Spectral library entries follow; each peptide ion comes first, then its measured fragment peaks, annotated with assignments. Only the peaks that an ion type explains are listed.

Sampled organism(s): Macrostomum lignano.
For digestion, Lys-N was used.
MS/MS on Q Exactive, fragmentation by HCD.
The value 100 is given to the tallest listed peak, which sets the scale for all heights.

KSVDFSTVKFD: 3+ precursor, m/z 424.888
120.081 100 immonium F
134.045 5 y1
159.113 13 int(SV-CO)
169.097 3 int(SV-H2O)
187.108 6 int(SV)
199.108 5 b2-NH3
215.103 5 int(VD)
228.171 10 int(VK)
235.108 4 int(FS)
281.114 5 y2
302.135 7 int(SVD)
315.203 5 b3
375.239 7 int(VKF)
409.209 18 y3
412.220 6 b4-H2O
413.202 6 b4-NH3
430.230 21 b4
476.288 4 int(TVKF)
508.277 6 y4
577.299 6 b5
609.325 3 y5
Conf.: high

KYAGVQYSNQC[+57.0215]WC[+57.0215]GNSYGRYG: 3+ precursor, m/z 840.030
101.072 19 immonium Q
133.043 32 immonium C(cam)
136.076 62 immonium Y
159.092 81 immonium W
202.083 8 int(SN)
228.135 10 int(VQ)
239.103 10 y2
243.109 9 int(NQ)
292.129 10 int(QY)
319.123 17 int(C[+57.0215]W-CO)
347.117 13 int(C[+57.0215]W)
363.204 16 b3
391.198 8 int(VQY)
395.204 11 y3
452.226 56 y4
491.299 12 a5
493.205 8 int(QYSN)
519.294 35 b5
570.278 10 b10++
615.290 32 y5
647.352 25 b6
702.322 39 y6
810.416 18 b7
816.364 19 y7
856.360 16 y8-NH3
873.386 100 y8
897.450 10 b8
1011.492 12 b9
1016.391 14 y9-NH3
1033.417 91 y9
1139.551 13 b10
1219.497 41 y10
1299.588 10 b11
1379.528 17 y11
Conf.: high